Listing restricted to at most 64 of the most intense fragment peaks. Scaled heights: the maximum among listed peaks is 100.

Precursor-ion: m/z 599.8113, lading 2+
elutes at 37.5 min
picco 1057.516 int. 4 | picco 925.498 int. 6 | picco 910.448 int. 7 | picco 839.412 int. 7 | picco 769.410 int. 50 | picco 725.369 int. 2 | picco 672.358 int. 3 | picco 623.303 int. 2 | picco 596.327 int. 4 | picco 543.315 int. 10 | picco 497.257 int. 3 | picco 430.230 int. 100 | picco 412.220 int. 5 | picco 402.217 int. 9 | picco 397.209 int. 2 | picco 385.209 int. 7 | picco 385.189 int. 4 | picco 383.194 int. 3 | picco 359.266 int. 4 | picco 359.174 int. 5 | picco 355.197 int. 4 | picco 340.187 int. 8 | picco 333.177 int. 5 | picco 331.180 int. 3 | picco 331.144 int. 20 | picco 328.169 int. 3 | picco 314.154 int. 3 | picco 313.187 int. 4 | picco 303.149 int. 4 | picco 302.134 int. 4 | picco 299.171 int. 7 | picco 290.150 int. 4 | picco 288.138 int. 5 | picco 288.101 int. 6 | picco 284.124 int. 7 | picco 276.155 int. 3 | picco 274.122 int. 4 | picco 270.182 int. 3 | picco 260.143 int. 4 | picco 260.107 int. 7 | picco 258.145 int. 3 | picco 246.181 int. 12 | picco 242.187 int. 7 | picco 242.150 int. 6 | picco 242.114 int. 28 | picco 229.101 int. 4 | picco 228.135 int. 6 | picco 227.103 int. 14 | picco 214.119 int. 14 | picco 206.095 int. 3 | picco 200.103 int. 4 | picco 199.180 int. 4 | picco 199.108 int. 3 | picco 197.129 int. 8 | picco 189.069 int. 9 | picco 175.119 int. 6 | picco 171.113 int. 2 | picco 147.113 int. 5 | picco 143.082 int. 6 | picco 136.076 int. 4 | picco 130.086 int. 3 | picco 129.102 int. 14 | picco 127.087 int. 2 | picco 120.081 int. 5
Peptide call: AAMGVPEIPGEK
P(correct): 99%
Bonds covered: 10 of 11 | Taxon: Homo sapiens | Precursor neutral mass: 1197.608 Da | Stretches of unproven order: none
Peak labels:
129.102: y1-18
130.086: y1-17
143.082: b2
147.113: y1
189.069: MG internal
197.129: VP internal
199.108: PE-28 internal
227.103: PE internal
258.145: y2-18
260.107: AMG internal
274.122: b3
276.155: y2
284.124: PGE internal
288.138: MGV internal
303.149: a4
328.169: y6-17^2+
331.144: b4
333.177: y3
340.187: PEI internal
359.174: AMGV internal
383.194: GVPE internal
385.189: MGVP internal
385.209: y7^2+
397.209: EIPG internal
412.220: y4-18
430.230: y4
543.315: y5
623.303: PEIPGE internal
672.358: y6
769.410: y7
925.498: y9

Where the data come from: Organism(s): Homo sapiens. MS2 fragmentation method: HCD.